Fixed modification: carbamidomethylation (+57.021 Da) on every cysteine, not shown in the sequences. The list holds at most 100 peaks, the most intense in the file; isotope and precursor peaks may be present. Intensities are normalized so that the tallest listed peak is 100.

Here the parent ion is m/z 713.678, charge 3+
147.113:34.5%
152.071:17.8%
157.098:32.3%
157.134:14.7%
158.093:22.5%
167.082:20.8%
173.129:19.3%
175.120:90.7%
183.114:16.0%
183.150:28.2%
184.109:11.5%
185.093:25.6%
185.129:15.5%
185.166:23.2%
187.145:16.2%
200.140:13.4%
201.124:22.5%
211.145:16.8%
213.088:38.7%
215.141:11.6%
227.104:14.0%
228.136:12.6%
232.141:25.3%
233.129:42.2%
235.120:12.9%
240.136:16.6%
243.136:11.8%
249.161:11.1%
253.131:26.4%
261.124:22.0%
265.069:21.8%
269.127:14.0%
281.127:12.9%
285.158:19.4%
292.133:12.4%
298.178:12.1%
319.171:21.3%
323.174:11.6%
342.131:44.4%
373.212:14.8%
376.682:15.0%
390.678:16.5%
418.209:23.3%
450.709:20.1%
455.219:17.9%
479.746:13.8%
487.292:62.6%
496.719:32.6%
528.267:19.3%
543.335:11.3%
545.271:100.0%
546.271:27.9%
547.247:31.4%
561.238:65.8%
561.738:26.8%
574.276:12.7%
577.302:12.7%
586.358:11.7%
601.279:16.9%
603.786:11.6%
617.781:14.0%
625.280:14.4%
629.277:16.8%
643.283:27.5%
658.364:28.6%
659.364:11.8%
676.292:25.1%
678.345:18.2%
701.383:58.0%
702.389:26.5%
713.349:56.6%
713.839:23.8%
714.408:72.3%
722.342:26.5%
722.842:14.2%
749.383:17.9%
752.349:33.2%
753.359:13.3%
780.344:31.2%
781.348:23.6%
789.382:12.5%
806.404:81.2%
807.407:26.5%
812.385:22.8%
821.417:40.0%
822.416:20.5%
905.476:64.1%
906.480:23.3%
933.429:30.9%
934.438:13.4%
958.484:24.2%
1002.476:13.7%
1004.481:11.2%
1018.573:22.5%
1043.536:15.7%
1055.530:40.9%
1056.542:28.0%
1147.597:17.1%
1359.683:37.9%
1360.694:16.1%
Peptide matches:
* HE[Methyl]GFTGHPDEIVGATSSLDR	85%
* something else	15%
Modified residues: methylation on E2
Formula: C91H139N27O33
Calculated monoisotopic mass: 2138.0029 Da
Share of listed intensity explained: 36%
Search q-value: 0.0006
Precursor neutral mass: 2138.012 Da
Order not fixed by the main ion series: H1-E2, G3-G6, P8-D9, S16-D19
Peak assignments: y1+ at 175.120; y5+ at 577.302; y6+ at 678.345; y7+ at 749.383; y8+ at 806.404; y9+ at 905.476; y10+ at 1018.573; y11+ at 1147.597; y13+ at 1359.683; b2+ at 281.127; b6+ at 643.283; b7+ at 780.344; b7++ at 390.678; b9++ at 496.719; b10++ at 561.238; b11++ at 617.781; y1-NH3+ at 158.093; y8-NH3+ at 789.382; b6-H2O+ at 625.280; b14-H2O++ at 722.342; a2+ at 253.131; a7+ at 752.349; internal VGA at 228.136; internal PDE at 342.131; internal PDEI at 455.219; b10++ isotope at 561.738; b14-H2O++ isotope at 722.842; b7+ isotope at 781.348; y8+ isotope at 807.407; y9+ isotope at 906.480; y13+ isotope at 1360.694

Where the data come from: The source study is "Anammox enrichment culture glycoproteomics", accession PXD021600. Species in the dataset: Candidatus Kuenenia stuttgartensis and Candidatus Brocadia sapporoensis. Conditions of this sample: material: enrichment culture biomass. The proteins had been digested by trypsin. These are HCD spectra acquired on Q Exactive.